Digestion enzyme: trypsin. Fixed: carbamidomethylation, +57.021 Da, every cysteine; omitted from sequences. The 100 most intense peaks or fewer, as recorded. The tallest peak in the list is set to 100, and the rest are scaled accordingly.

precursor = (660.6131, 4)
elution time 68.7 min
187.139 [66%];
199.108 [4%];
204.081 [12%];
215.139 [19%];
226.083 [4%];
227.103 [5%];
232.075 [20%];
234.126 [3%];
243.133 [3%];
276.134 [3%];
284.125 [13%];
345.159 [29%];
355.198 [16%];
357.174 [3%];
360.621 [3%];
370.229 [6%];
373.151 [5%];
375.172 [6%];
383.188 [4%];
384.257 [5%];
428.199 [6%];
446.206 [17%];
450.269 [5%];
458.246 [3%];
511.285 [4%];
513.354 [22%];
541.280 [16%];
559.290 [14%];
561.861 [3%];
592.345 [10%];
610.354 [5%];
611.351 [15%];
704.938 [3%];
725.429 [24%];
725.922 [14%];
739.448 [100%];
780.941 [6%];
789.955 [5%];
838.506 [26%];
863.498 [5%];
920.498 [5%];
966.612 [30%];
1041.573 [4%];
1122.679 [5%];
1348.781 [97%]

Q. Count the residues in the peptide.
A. Peptide length = 23 residues.

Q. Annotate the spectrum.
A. 513.35 (y4), 739.45 (y6 +PE), 370.23 (y6^2+), 838.51 (y7 +V), 966.61 (y8 +K), 1122.68 (y10 +GV), 561.86 (y10^2+), 1348.78 (y12 +PE), 450.27 (y12^3+), 725.43 (y13^2+ +T), 215.14 (b2 +TI), 375.17 (b3 +C), 446.21 (b4 +A), 559.29 (b5 +I), 780.94 (y14-17^2+), 428.20 (b4-18), 541.28 (b5-18), 199.11 (TP internal), 204.08 (CA-28 internal), 227.10 (PE internal), 232.08 (CA internal), 243.13 (LE internal), 276.13 (FQ internal), 284.13 (PEG internal), 345.16 (ICA internal), 357.17 (LEN internal), 458.25 (ICAI internal), 511.29 (PEGVK internal), 610.35 (PEGVKV internal)

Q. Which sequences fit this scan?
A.
* TICAILENFQTPEGVKVPEPLRK 99%

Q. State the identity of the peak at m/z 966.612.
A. Ion: y8. m/z: 966.612. Corresponds to the last 8 residues (KVPEPLRK), charge 1+.